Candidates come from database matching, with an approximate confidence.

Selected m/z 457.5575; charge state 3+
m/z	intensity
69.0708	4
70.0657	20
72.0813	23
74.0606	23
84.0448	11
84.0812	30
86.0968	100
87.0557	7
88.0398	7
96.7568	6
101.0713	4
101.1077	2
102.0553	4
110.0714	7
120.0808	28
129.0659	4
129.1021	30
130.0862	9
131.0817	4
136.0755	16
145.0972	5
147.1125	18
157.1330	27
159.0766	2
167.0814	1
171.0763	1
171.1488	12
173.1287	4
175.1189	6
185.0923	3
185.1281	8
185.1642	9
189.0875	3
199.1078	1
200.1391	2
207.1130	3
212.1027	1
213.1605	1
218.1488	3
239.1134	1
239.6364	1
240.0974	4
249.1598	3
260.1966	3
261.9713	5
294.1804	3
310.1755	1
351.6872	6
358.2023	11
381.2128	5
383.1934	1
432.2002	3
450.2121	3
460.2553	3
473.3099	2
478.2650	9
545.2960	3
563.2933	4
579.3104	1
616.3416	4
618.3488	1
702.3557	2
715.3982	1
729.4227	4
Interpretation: KSEFNDATPSFK
Probability: 99%
PTMs: none
Formula: C61H91N15O21
Precursor error: -0.5 ppm
Matched intensity: 40%
Backbone bonds with an ion: 6 of 11
Protein match: RRM domain-containing protein (TRIADDRAFT_57615, B3RZY1)
Observed mass: 1369.651 Da
Labelled peaks: imm. P 70.0657, y1^2+ 74.0606, imm. E-H2O 84.0448, imm. K-NH3 84.0812, imm. N 87.0557, imm. D 88.0398, a1 101.1077, imm. E 102.0553, imm. F 120.0808, y1-H2O 129.1021, y1-NH3 130.0862, y1 147.1125, b2-NH3 199.1078, y4^2+ 239.6364, y2 294.1804, y3 381.2128, y7^2+ 383.1934, y4-H2O 460.2553, y4 478.2650, y5 579.3104

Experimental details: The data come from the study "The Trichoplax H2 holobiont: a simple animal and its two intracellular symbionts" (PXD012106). Sampled organism(s): Trichoplax sp. H2. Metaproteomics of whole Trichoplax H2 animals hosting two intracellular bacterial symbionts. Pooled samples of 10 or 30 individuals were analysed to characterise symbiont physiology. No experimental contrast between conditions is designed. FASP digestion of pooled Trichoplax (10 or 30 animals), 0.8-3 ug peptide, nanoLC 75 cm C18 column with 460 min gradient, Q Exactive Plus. Proteolysis: trypsin. Dissociation method: HCD.